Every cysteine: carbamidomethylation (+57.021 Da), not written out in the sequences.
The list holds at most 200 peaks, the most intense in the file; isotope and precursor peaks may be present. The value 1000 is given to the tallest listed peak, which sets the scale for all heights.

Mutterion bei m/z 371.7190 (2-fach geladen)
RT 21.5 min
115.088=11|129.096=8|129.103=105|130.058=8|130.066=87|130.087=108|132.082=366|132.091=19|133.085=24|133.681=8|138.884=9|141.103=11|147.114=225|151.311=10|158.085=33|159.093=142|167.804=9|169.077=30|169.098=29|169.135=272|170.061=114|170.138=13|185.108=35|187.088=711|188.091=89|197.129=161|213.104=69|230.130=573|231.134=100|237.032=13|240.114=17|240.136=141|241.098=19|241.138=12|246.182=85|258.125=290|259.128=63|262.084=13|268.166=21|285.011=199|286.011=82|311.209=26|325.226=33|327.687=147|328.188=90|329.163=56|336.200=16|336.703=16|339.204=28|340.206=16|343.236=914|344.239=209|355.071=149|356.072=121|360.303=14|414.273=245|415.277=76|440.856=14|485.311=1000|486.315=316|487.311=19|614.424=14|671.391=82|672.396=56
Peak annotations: 485.31 (y5); 343.24 (y3); 230.13 (a2); 486.32 (y5 13C); 258.13 (b2); 169.14 (int(PV-CO)); 414.27 (y4); 147.11 (y1); 344.24 (y3 13C); 197.13 (int(PV)); 327.69 (y6-NH3++); 159.09 (Imm-W); 240.14 (int(AAP)); 130.09 (y1-NH3); 129.10 (y1-H2O); 231.13 (a2 13C); 328.19 (y6-NH3++ 13C); 246.18 (y2); 671.39 (y6); 415.28 (y4 13C); 259.13 (b2 13C); 329.16 (b3); 672.40 (y6 13C); 325.23 (y3-H2O); 169.10 (int(AP)); 339.20 (int(AAPV)); 268.17 (int(APV)); 240.11 (b2-H2O); 336.20 (y6++); 170.14 (int(PV-CO) 13C); 241.14 (int(AAP) 13C); 141.10 (int(AP-CO))
Best hit: AWAAPVK
Certainty: 99%
Mods: none | Precursor mass error: +8.2 ppm | Bonds covered: 6 of 6 | From protein: Alpha-ketoglutarate-dependent dioxygenase alkB homolog 3 (ALKBH3, Q96Q83) | Residues: 13-19 | Neutral mass: 741.423 Da

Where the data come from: The sample was prepared from Homo sapiens. Fragmentation = HCD.